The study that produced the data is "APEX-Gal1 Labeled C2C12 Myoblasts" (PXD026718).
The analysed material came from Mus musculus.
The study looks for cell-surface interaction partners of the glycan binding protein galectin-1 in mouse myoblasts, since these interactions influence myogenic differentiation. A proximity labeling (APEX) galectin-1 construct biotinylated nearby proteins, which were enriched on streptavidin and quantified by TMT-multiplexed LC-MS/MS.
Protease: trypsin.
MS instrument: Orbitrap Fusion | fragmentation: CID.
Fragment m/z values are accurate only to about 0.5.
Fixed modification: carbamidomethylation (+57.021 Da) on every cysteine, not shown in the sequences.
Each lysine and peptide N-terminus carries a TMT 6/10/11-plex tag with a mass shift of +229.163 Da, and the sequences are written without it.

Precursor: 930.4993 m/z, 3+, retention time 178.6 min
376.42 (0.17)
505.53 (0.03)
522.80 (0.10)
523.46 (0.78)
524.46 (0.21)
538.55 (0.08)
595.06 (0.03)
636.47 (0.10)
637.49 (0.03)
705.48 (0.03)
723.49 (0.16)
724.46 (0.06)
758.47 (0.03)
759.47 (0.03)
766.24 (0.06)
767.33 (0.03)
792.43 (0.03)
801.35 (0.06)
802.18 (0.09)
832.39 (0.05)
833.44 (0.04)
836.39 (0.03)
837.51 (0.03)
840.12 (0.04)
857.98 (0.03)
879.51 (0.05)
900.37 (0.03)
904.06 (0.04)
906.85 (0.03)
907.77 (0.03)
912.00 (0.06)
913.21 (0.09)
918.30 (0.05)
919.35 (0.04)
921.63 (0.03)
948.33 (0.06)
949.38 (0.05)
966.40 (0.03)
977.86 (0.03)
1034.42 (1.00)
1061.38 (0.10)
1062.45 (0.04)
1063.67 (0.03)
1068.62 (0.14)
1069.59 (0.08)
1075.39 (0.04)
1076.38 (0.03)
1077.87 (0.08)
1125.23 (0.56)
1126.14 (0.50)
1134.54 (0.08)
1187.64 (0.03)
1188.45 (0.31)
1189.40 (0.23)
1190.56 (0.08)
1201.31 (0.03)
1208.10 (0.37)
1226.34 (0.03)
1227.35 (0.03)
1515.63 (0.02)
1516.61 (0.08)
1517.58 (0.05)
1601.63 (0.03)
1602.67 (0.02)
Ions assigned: 376.42 -> y1+ +K, 523.46 -> y2+ +F, 636.47 -> y3+ +I, 723.49 -> y4+ +S, 857.98 -> y12++, 832.39 -> b5+, 1188.45 -> b8+ +NEI, 1034.42 -> b15++, 1208.10 -> b18++ +SIF, 758.47 -> b11-H2O++, 1068.62 -> b16-H2O++, 1125.23 -> b17-H2O++, 524.46 -> y2+ M+1, 637.49 -> y3+ M+1, 724.46 -> y4+ M+1, 1189.40 -> b8+ M+1
Peptide call: QM[Oxidation]DLVNEIPFTYEQLSIFK
Estimated confidence: 0.99
Could also be: none in contention
Mods: oxidation on M2
Calculated monoisotopic mass: 2788.4763 Da
Precursor mass error: -0.1 ppm
Intensity explained: 61%
Protein: Mesothelin (Msln, Q61468)
Position in protein: 337-355
Neutral mass: 2788.476 Da
Residues whose order the peaks leave open: Q1-V5, N6-E7, P9-L15